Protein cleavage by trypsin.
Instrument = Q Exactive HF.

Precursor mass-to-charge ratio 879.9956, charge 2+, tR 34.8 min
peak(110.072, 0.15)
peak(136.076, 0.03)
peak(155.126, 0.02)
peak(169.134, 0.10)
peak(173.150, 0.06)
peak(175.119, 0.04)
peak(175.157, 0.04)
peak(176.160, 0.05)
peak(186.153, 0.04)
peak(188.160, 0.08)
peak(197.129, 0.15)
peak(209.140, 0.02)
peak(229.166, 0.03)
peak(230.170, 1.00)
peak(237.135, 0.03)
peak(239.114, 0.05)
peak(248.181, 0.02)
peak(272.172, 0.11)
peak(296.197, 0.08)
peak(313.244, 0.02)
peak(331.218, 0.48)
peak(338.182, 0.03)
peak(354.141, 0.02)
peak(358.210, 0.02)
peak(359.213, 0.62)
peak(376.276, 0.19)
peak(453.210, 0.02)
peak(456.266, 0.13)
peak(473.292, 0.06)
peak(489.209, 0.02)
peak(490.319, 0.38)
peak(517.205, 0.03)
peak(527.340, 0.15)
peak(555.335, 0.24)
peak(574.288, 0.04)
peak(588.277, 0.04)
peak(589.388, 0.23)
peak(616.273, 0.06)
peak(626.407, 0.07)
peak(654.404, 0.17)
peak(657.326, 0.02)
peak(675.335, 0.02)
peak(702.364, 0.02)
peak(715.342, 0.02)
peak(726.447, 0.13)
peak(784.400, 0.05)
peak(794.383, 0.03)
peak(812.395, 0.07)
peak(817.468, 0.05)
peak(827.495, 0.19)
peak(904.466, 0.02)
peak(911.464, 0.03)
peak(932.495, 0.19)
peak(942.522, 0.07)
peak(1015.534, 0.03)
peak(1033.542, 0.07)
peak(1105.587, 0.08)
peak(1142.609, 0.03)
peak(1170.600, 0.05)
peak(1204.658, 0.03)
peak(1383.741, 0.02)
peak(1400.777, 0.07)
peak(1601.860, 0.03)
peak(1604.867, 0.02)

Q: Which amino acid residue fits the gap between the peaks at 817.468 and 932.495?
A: They sit 115.027 apart, and that matches aspartate (D) (residue mass 115.027).

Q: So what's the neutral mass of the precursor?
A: 1757.977 Da, found by subtracting 1.00728 from the m/z and multiplying the difference by 2.

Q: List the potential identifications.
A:
#1 [TMT6plex]-EPVVYDTHVNK[TMT6plex] | confident, 99%

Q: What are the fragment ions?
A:
mz,ion
376.276,y1
490.319,y2
589.388,y3
726.447,y4
827.495,y5
942.522,y6
1105.587,y7
1204.658,y8
1400.777,y10
359.213,b1
456.266,b2
555.335,b3
654.404,b4
817.468,b5
932.495,b6
1033.542,b7
1170.600,b8
473.292,y2-NH3
1383.741,y10-NH3
1015.534,b7-H2O
331.218,a1
527.340,a3
626.407,a4
1142.609,a8
169.134,int PV-CO
197.129,int PV
209.140,int HV-CO
237.135,int HV
239.114,int TH
296.197,int PVV
338.182,int THV
354.141,int DTH
453.210,int DTHV
517.205,int YDTH
574.288,int PVVYD
675.335,int PVVYDT
110.072,immonium H
136.076,immonium Y
230.170,tag ion

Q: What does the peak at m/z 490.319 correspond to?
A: That's y2 at m/z 490.319, in other words the last 2 residues (NK), charge 1+.